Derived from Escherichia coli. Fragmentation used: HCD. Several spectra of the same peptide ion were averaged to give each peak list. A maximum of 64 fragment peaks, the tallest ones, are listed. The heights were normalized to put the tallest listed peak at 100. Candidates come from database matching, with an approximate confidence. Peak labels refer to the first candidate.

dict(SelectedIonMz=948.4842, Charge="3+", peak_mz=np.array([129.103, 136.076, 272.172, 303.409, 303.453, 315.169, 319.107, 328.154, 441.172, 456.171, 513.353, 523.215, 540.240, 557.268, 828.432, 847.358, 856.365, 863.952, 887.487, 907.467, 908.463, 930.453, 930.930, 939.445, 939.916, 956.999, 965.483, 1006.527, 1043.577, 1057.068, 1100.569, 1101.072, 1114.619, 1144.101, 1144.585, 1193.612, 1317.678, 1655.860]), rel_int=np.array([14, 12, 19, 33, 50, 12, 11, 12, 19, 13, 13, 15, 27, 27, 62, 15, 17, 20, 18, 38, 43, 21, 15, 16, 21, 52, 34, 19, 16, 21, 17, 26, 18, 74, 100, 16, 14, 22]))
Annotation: {"272.17": "y2", "513.35": "y4", "887.49": "y8", "1043.58": "y10", "1114.62": "y11", "1655.86": "y16", "828.43": "y16^2+", "863.95": "y17^2+", "907.47": "y18^2+", "957.00": "y19^2+", "1006.53": "y20^2+", "1057.07": "y21^2+", "1100.57": "y22^2+", "1144.10": "y23^2+", "1193.61": "y24^2+", "557.27": "b6", "441.17": "b5-17", "540.24": "b6-17", "1101.07": "y22^2+ M+1", "1144.59": "y23^2+ M+1"}
Ranking:
1. ASANNVSSTVVSAPELSDAGVTASDKLPR | near certain
Modified residues: none; Intensity explained: 63%; Cleavages seen: 14 of 28; Residues the ladder does not order: A1-N5, P14-D18, G20-V21, T22-D25, K26-L27, P28-R29